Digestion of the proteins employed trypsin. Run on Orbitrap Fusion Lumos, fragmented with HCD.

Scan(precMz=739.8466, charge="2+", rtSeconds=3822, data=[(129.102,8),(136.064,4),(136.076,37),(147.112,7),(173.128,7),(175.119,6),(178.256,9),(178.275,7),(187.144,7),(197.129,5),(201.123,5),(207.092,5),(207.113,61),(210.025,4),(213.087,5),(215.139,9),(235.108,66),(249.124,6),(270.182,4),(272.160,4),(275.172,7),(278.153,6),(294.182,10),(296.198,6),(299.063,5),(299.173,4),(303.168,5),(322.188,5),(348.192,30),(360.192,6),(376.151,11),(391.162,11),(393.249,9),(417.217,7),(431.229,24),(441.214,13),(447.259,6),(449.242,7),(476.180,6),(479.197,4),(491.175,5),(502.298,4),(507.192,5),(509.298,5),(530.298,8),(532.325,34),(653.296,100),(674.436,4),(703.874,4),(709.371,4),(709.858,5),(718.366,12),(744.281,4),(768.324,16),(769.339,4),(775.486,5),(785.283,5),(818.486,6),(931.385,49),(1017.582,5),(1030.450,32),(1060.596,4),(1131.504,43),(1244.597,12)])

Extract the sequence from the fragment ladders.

The neutral mass of the precursor (m/z 739.8466, 2+) is 1477.679 Da.

With water plus a proton (19.018) as the starting point, the y ladder from the C-terminus reads:
y1 147.112: +128.094 = K
y2 278.153: +131.041 = M
y3 441.214: +163.061 = Y
y5 653.296: +212.082 = tentatively D + P, order unknown
y6 768.324: +115.028 = D
y7 931.385: +163.061 = Y
y8 1030.450: +99.065 = V
y9 1131.504: +101.054 = T
y10 1244.597: +113.093 = L/I
Whole peptide (MH+) minus the last y ion: 234.09 = tentatively A + Y, or F + S, order unknown

For the b series, read from the N-terminus and start from a proton (1.007):
b2 235.108: +234.101 = tentatively A + Y, or F + S, or H + P, order unknown
b3 348.192: +113.084 = L/I
b4 449.242: +101.050 = T

Putting the steps together: [234.101]LTVYD[212.082]YMK. This is not a full sequence. Mass does not tell L from I, so L stands for either.

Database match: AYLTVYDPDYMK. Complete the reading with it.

AY weighs 234.100, for the gap of 234.101.
PD weighs 212.080, for the gap of 212.082.
Peptide mass: 1477.680 Da (calculated).

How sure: high, 99%
Labelled peaks: 129.102 y1-H2O | 136.076 imm Y | 147.112 y1 | 173.128 int(TV-CO) | 187.144 int(LT-CO) | 197.129 int(LT-H2O) | 201.123 int(TV) | 207.113 a2 | 213.087 int(DP) | 215.139 int(LT) | 235.108 b2 | 278.153 y2 | 348.192 b3 | 376.151 y6-NH3++ | 431.229 b4-H2O | 441.214 y3 | 449.242 b4 | 491.175 int(YDPD) | 507.192 int(PDYM) | 530.298 b5-H2O | 653.296 y5 | 768.324 y6 | 931.385 y7 | 1030.450 y8 | 1131.504 y9 | 1244.597 y10